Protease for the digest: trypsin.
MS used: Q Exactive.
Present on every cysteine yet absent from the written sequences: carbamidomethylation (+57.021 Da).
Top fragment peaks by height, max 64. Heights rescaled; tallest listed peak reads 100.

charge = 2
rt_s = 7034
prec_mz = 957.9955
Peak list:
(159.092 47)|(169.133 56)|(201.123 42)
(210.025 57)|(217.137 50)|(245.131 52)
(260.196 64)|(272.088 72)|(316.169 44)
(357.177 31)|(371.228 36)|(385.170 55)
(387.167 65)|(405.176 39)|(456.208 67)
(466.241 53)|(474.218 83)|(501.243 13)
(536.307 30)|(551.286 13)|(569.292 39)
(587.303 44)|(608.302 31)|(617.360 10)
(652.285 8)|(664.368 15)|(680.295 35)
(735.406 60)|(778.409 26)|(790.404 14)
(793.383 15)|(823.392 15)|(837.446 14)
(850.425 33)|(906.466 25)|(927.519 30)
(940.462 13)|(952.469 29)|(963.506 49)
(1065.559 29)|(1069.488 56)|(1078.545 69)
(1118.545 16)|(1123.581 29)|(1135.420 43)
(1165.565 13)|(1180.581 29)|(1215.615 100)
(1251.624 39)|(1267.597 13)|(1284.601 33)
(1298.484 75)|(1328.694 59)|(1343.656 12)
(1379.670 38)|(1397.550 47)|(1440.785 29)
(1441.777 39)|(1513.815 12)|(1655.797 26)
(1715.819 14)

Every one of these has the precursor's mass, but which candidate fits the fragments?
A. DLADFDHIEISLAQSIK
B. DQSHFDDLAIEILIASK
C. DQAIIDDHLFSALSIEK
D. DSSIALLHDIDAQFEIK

(D)

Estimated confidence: very strong
Fragment annotation:
int. SI	201.123
y2	260.196
b3-H2O	272.088
y3-H2O	371.228
b4-H2O	385.170
int. QFE-H2O	387.167
int. QFE	405.176
b5-H2O	456.208
b5	474.218
y4	536.307
b6-H2O	569.292
b6	587.303
y10++	608.302
y5	664.368
y6	735.406
b8	837.446
y7	850.425
b9	952.469
y8	963.506
b10	1065.559
y9	1078.545
b11	1180.581
y10	1215.615
b12	1251.624
y11	1328.694
b13	1379.670
y12	1441.777
b15	1655.797